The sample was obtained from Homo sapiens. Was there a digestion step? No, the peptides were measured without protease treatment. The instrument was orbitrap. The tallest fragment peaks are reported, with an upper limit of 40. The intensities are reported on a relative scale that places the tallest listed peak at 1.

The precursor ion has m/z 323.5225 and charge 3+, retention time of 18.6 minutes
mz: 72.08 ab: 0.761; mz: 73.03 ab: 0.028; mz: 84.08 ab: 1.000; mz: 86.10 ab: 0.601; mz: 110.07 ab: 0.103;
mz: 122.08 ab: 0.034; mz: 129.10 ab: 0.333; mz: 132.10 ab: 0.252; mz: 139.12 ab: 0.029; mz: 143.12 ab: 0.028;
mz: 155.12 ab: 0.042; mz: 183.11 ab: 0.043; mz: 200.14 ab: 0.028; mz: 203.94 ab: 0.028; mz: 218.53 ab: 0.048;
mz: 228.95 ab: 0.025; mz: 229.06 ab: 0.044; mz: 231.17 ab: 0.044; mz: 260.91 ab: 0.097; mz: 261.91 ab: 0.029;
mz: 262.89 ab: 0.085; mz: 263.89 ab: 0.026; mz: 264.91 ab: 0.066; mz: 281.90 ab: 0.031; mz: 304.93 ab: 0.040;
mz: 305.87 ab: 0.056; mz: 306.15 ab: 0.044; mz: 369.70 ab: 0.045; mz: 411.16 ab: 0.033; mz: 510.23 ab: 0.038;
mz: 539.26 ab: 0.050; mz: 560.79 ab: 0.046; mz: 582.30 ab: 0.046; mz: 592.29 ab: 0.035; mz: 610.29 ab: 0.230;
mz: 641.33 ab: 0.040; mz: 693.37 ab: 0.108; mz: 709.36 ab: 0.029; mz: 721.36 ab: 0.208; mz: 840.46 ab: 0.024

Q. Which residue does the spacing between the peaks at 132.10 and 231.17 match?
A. Difference 99.07, in line with valine (V) (residue mass 99.07).

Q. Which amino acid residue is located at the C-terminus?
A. Leucine or isoleucine (L/I).

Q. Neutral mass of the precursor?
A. 967.546 Da, where the mass equals 3 times (m/z − 1.00728).

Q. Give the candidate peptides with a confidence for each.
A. KAKDGTHVL [secure]

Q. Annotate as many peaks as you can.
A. imm. K-NH3 = 84.08, imm. V = 72.08, imm. L/I = 86.10, y1+ = 132.10, b7-NH3+ = 721.36, imm. H = 110.07, b7++ = 369.70, y2+ = 231.17, b2-NH3+ = 183.11, y6+ = 641.33, int DGTH = 411.16, b2+ = 200.14, y8+ = 840.46

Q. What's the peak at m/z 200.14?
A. The ion at m/z 200.14 is b2+, corresponding to the first 2 residues (KA), charge 1+.

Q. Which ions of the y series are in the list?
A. y1, y2, y6 and y8.

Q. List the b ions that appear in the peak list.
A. b2 and b7.

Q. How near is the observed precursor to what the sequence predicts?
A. Computed m/z 323.5223, giving +0.6 ppm error.